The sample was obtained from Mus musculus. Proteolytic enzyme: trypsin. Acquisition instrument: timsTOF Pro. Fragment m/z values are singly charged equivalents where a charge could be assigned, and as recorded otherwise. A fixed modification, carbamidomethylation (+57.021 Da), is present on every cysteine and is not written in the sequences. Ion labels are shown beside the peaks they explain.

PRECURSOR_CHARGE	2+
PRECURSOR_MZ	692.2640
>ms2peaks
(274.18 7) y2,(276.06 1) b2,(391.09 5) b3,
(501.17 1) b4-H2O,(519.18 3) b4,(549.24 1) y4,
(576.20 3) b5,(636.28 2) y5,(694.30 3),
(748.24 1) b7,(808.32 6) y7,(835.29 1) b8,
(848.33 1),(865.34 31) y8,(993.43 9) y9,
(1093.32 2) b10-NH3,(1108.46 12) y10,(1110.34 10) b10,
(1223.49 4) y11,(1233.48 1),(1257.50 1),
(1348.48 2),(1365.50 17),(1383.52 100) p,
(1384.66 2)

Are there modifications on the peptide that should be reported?
Modifications to report: none.

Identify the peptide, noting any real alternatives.
CDDKGDGSCDVR - 99%